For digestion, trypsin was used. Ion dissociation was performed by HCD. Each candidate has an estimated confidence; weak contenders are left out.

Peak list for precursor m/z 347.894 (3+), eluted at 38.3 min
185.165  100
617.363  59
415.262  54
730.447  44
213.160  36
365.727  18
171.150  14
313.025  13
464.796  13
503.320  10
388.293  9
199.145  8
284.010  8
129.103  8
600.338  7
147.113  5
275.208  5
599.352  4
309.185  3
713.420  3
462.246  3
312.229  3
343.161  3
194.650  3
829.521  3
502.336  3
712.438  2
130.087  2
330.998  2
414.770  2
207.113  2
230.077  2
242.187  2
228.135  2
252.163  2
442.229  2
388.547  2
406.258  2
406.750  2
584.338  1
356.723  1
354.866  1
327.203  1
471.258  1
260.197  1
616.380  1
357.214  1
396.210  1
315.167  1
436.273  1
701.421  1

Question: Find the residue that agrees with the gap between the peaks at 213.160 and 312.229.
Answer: The distance between the peaks is 99.069, which fits the residue mass of valine (V), 99.068.

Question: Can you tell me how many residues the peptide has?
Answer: Residue count: 9.

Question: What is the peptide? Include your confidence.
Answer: LVVLNN(+0.98)LKK
Confidence in the match: 95%

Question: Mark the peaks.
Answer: a2 = 185.165, y5 = 617.363, y7(2+) = 415.262, y6 = 730.447, b2 = 213.160, y6(2+) = 365.727, internal-VV-CO = 171.150, y8(2+) = 464.796, y4 = 503.320, y3 = 388.293, internal-VV = 199.145, y1-H2O = 129.103, y5-NH3 = 600.338, y1 = 147.113, y2 = 275.208, y5(2+) = 309.185, y6-NH3 = 713.420, b3 = 312.229, internal-LNN(+0.98) = 343.161, y3(2+) = 194.650, y7 = 829.521, y1-NH3 = 130.087, internal-NN(+0.98) = 230.077, internal-LK = 242.187, internal-LN = 228.135, y4(2+) = 252.163, internal-VLNN(+0.98) = 442.229, y7-NH3(2+) = 406.750, internal-VLN = 327.203, internal-NN(+0.98)LK = 471.258, y6-NH3(2+) = 357.214

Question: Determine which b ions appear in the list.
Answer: b2 and b3.

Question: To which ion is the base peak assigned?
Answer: The ion a2 accounts for m/z 185.165: the first 2 residues (LV), charge 1+, minus CO.